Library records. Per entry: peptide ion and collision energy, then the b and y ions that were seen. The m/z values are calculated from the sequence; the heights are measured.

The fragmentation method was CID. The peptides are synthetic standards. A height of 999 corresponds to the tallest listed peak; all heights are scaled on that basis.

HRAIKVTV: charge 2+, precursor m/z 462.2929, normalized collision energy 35
219.134/240[y2] 294.167/50[b2] 303.695/80[b5^2+]
318.202/30[y3] 353.230/330[b6^2+] 365.204/20[b3]
393.763/10[y7^2+] 403.753/999[b7^2+] 446.297/90[y4]
478.288/220[b4] 606.383/230[b5] 630.419/30[y6]
705.452/320[b6]

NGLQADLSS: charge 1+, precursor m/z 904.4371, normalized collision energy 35
285.156/20[b3] 413.214/40[b4] 484.251/40[b5]
492.230/10[y5] 599.278/210[b6] 620.289/130[y6]
712.362/709[b7] 733.373/30[y7] 790.394/30[y8]
799.394/999[b8]

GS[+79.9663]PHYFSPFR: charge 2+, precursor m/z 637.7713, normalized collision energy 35
385.139/10[b6^2+] 419.240/100[y3] 459.139/40[b4]
477.181/90[b8^2+] 506.272/230[y4] 525.761/999[y8^2+]
550.716/10[b9^2+] 609.261/220[y9^2+] 622.202/120[b5]
653.341/240[y5] 769.271/70[b6] 816.404/190[y6]
856.303/20[b7] 953.355/210[b8] 1100.424/20[b9]

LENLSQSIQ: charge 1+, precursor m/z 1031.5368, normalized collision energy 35
357.177/60[b3] 470.261/60[b4] 475.251/90[y4]
557.293/80[b5] 562.283/150[y5] 675.367/40[y6]
685.352/310[b6] 772.384/330[b7] 789.410/130[y7]
885.468/999[b8]

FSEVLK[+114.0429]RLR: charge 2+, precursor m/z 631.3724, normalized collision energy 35
235.108/70[b2] 288.203/140[y2] 343.725/30[y4^2+]
364.150/140[b3] 400.267/80[y5^2+] 409.724/30[b6^2+]
444.304/60[y3] 449.801/999[y6^2+] 463.219/90[b4]
487.775/50[b7^2+] 514.322/180[y7^2+] 544.317/150[b8^2+]
557.838/150[y8^2+] 576.303/60[b5] 686.442/80[y4]
799.526/70[y5] 818.441/70[b6] 898.594/30[y6]
974.542/190[b7] 1027.637/20[y7] 1087.626/270[b8]
1114.669/40[y8]

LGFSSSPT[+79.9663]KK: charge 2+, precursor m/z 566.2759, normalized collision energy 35
171.113/70[b2] 275.208/440[y2] 318.181/200[b3]
320.657/50[y5^2+] 364.173/80[y6^2+] 405.213/210[b4]
407.689/80[y7^2+] 456.222/200[y3] 481.223/999[y8^2+]
492.245/120[b5] 493.223/120[b9^2+] 509.734/889[y9^2+]
553.275/250[y4] 579.277/110[b6] 640.307/260[y5]
676.330/150[b7] 727.339/440[y6] 814.371/509[y7]
857.344/160[b8] 961.439/110[y8] 985.439/470[b9]
1018.461/40[y9]

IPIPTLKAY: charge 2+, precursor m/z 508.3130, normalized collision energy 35
182.081/30[y1] 211.144/240[b2] 253.118/30[y2]
324.228/180[b3] 346.703/120[y6^2+] 381.213/20[y3]
403.245/130[y7^2+] 417.776/40[b8^2+] 451.771/240[y8^2+]
494.297/20[y4] 595.345/30[y5] 635.413/20[b6]
692.398/999[y6] 763.508/60[b7] 805.482/130[y7]
834.545/20[b8] 902.535/50[y8]

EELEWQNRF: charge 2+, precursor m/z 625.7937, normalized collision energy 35
259.092/140[b2] 282.648/10[y4^2+] 322.187/140[y2]
372.177/60[b3] 436.230/599[y3] 440.209/70[y6^2+]
496.751/250[y7^2+] 501.219/140[b4] 543.254/699[b8^2+]
561.272/90[y8^2+] 564.289/869[y4] 687.298/100[b5]
750.368/999[y5] 815.357/80[b6] 879.411/330[y6]
929.400/20[b7] 992.495/160[y7] 1085.501/30[b8]

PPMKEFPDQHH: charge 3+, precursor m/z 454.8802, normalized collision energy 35
156.077/191[y1] 317.141/247[y5^2+] 326.153/22[b3]
365.683/180[b6^2+] 390.675/90[y6^2+] 414.210/34[b7^2+]
421.194/67[y3] 471.723/191[b8^2+] 519.244/56[y8^2+]
536.221/90[y4] 583.291/45[b5] 584.764/79[y9^2+]
604.282/606[b10^2+] 633.274/999[y5] 730.359/90[b6]
780.342/34[y6] 909.385/11[y7] 942.439/22[b8]
1070.498/22[b9]

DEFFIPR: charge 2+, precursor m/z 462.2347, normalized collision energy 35
175.119/20[y1] 245.077/669[b2] 272.172/420[y2]
340.200/220[y5^2+] 385.256/480[y3] 392.145/430[b3]
404.721/50[y6^2+] 532.324/759[y4] 539.214/270[b4]
652.298/240[b5] 679.393/999[y5]